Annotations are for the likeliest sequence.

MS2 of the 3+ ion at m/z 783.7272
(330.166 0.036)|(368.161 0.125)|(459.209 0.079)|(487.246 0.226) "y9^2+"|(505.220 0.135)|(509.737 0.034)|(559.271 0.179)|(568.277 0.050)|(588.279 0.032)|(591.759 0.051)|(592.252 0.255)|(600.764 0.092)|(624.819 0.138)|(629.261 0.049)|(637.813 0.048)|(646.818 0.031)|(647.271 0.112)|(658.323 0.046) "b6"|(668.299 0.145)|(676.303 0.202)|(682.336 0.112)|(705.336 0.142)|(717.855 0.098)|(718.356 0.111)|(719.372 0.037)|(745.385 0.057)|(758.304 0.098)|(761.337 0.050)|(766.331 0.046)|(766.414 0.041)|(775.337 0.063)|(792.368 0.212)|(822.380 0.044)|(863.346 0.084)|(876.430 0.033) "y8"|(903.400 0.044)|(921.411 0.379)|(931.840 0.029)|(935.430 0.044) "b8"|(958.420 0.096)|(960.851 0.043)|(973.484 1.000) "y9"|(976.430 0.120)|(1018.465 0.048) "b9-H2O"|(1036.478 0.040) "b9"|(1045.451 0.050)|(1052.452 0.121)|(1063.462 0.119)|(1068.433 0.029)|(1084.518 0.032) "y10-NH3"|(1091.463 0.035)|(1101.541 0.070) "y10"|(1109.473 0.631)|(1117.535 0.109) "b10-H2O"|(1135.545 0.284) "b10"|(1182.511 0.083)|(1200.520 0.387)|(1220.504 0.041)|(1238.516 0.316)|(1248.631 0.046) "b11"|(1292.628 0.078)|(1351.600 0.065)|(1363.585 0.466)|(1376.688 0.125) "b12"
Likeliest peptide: AALC[+57.0215]ELNYTVLQPDGSIDIEK 90%
Modifications: carbamidomethylation on C4
Mass error: +1.2 ppm
Share of listed intensity explained: 26%
Cleavages seen: 7 of 20
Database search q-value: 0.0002
Source protein: Probable malate:quinone oxidoreductase 2 (mqo2, P65424)
Observed mass: 2348.160 Da
Termini: one end was not made by the enzyme

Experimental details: The origin of the sample is Staphylococcus aureus. Sample details: strain: USA300 JE2; material: cells; medium: tryptic soy agar with 100 mM MgCl2; time: 24 h growth; extract: streptavidin enrichment of probe-labelled proteins. The protein sample was treated with trypsin for digestion. How were the spectra acquired? On LTQ Orbitrap, using CID.